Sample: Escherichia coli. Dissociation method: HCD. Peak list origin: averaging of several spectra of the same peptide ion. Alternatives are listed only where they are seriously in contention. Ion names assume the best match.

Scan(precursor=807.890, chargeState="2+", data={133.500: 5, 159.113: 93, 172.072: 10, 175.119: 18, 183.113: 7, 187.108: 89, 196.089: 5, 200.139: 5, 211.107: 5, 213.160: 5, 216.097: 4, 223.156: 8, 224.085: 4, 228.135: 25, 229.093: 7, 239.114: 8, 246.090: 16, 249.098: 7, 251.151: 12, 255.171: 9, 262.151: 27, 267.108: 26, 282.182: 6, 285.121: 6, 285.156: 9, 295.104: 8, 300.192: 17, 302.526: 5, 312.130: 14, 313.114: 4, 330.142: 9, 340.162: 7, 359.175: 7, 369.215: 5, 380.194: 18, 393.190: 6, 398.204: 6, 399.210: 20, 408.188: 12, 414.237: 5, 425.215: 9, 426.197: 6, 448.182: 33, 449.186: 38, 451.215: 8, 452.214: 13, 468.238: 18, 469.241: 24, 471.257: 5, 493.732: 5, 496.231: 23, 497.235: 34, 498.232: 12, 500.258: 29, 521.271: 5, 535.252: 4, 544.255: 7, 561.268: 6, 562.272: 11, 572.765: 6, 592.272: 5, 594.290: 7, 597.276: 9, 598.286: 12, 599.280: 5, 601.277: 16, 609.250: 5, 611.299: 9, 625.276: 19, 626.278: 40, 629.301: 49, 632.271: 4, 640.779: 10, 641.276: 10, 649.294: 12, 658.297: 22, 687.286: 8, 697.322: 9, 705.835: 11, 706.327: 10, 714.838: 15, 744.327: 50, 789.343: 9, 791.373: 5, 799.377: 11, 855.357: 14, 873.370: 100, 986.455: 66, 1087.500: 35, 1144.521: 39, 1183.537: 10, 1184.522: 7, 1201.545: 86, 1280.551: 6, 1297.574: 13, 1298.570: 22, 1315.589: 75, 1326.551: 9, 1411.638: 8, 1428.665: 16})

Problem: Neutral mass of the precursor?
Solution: Multiplying (m/z − 1.00728) by 2 gives a neutral mass of 1613.765 Da.

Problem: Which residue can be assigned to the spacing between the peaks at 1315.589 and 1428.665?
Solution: Gap of 113.076 observed, consistent with residue mass 113.084 for leucine or isoleucine (L/I).

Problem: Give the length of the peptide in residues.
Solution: Residues: 15.

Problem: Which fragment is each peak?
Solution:
ion	m/z
a2	159.113
int NG	172.072
y1	175.119
b2	187.108
int IN-CO	200.139
int VI	213.160
int GGT	216.097
int IN	228.135
int NGG	229.093
int TH	239.114
y2	262.151
b3-H2O	282.182
int ING	285.156
b3	300.192
int NGGT	330.142
y3	399.210
b4	414.237
b5	471.257
y8++	493.732
y4	500.258
y9-H2O++	535.252
y9++	544.255
y10++	572.765
y11-H2O++	592.272
y11++	601.277
y12-H2O++	649.294
y12++	658.297
y13-H2O++	705.835
y13-NH3++	706.327
y13++	714.838
y6	744.327
parent-NH3++	799.377
y7-H2O	855.357
y7	873.370
y9	1087.500
y10	1144.521
y11-H2O	1183.537
y11-NH3	1184.522
y11	1201.545
y12-H2O	1297.574
y12-NH3	1298.570
y12	1315.589
y13-NH3	1411.638
y13	1428.665

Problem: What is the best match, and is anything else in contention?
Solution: SVINGGTIEDETHSR
Estimated confidence: 99%

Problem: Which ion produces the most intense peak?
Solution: The peak at m/z 873.370 comes from y7, that is, the last 7 residues (EDETHSR), charge 1+.

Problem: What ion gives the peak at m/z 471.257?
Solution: That peak, m/z 471.257, is b5: the first 5 residues (SVING), charge 1+.

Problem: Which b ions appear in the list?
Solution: b2, b3, b4 and b5.